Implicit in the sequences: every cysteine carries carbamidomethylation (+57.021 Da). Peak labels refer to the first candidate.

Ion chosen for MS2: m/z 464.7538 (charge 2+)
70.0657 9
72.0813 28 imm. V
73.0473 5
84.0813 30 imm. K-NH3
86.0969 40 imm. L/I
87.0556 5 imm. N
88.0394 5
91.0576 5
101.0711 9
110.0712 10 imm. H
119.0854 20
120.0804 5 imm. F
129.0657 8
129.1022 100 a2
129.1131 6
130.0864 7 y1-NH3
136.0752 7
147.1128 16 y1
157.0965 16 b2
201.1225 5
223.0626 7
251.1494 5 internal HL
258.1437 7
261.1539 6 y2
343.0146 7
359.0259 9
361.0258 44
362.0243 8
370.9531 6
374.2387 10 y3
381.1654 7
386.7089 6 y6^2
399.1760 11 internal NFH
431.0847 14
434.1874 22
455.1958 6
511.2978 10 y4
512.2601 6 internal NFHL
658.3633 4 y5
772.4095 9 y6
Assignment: GVNFHLNK (secure)
Modifications: none
Formula: C42H65N13O11
Precursor mass error: +0.4 ppm
Share of listed intensity explained: 60%
Backbone bonds with an ion: 6 of 7
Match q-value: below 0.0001
Protein's organism: Bacillus atrophaeus
Residues whose order the peaks leave open: G1-V2

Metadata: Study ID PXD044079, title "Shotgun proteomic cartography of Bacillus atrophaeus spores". The sample was obtained from Bacillus atrophaeus ATCC 9372. The sample: strain: ATCC 9372; material: spores; extract: SDS-PAGE single band, trypsin digest. The peptides come from proteins digested with trypsin. Measured on Q Exactive HF.